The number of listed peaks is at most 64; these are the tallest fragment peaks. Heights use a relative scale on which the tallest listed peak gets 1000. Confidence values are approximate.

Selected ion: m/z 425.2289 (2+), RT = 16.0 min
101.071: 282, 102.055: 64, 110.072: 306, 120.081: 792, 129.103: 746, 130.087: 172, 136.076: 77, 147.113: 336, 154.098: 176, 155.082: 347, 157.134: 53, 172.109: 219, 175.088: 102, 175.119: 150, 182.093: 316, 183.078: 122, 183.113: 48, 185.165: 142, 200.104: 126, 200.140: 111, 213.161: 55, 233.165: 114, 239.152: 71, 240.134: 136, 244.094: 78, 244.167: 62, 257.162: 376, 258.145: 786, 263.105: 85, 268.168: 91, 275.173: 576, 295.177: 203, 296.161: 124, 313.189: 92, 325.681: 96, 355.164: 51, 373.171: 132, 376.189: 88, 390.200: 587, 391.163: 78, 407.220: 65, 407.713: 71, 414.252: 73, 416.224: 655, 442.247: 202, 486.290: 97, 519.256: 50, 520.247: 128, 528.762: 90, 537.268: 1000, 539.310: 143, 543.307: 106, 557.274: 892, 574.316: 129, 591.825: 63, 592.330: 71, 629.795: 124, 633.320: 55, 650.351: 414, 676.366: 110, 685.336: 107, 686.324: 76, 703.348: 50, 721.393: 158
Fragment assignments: {"y1 +K": 147.113, "y2 +Q": 275.173, "y3 +D": 390.200, "y4 +F": 537.268, "y5 +L": 650.351, "y5++": 325.681, "y6 +A": 721.393, "b2 +QA": 200.104, "b3 +L": 313.189, "b6 +FDQ": 703.348, "y1-H2O": 129.103, "y1-NH3": 130.087, "y2-H2O": 257.162, "y2-NH3": 258.145, "y3-NH3": 373.171, "y4-H2O": 519.256, "y4-NH3": 520.247, "b2-H2O": 182.093, "b2-NH3": 183.078, "b3-H2O": 295.177, "b3-NH3": 296.161, "b4-H2O": 442.247, "b5-H2O": 557.274, "b6-H2O": 685.336, "b6-NH3": 686.324, "a1": 101.071, "a2": 172.109, "precursor-H2O++": 416.224, "int(DQ)": 244.094, "int(FD)": 263.105, "int(LFD)": 376.189, "int(FDQ)": 391.163, "imm(F)": 120.081}
Possible peptides: {"QALFDQK": "99%"}
Modified residues: none | Chemical formula: C38H60N10O12 | Mass error: +4.7 ppm | Matched intensity: 75% | Bonds covered: 6 of 6 | Protein: Flagellar biosynthesis protein FlhF (SAMN02745219_01568, A0A1M6FVQ5) | Position in protein: 248-254 | Residues whose order the peaks leave open: none

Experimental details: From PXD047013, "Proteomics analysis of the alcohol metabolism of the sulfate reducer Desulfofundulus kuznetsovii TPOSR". Sample source (organism): Desulfofundulus sp. TPOSR. Recorded for this sample: strain: TPOSR (DSM 110707); genome: GCF_011393055.1; material: cells; treatment: lactate (20 mM) as electron donor; time: mid-exponential phase. The protein sample was treated with trypsin for digestion. The fragmentation method was HCD, and the measurements were made on Orbitrap Exploris 480.